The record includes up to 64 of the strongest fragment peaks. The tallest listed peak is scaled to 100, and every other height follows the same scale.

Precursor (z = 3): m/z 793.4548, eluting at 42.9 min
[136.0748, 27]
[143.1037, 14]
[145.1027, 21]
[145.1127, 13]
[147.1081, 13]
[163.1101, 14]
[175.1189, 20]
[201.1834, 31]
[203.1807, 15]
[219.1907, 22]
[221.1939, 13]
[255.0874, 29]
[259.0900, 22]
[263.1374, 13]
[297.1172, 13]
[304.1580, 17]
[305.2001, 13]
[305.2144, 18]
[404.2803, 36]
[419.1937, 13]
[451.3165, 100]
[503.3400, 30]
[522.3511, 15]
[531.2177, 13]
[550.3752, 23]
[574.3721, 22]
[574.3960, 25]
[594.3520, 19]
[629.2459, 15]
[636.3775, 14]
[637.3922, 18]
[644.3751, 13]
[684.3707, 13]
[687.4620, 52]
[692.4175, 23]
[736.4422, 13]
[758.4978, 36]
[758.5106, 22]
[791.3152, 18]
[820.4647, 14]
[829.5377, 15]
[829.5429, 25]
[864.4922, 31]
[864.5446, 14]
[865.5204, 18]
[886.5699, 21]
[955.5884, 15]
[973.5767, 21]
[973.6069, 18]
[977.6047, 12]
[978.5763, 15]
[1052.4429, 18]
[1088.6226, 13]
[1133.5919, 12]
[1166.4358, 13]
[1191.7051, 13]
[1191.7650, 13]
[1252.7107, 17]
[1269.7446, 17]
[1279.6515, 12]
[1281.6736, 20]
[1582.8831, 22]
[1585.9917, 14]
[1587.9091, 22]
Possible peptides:
- [iTRAQ8plex]-VVALAAGSN[Deamidated]VTLLADQVK[iTRAQ8plex] (55%)
- [iTRAQ8plex]-VVALAAGSNVTLLADQVK[iTRAQ8plex] selected as M+1 (35%)
- [iTRAQ8plex]-VVALAAGSNVTLLADQ[Deamidated]VK[iTRAQ8plex] (5%)
Annotated peaks (top candidate): 305.21 [cleaved tag], 404.28 [b1], 451.32 [y1], 503.34 [b2], 550.38 [y2], 574.40 [b3], 637.39 [y9-17^2+], 687.46 [b4], 758.51 [b5], 829.54 [b6], 864.49 [y5], 886.57 [b7], 955.59 [b8-18], 973.61 [b8], 977.60 [y6], 1088.62 [b9], 1191.71 [y8], 1585.99 [b14]

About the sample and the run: The biological material was derived from Arachis hypogaea. Sample details: run type: fraction series; material: shell; extract: high-pH reversed-phase peptide fraction; itraq channels: mixed treatment conditions. The peptides result from digestion with trypsin. These spectra were measured on TripleTOF 5600.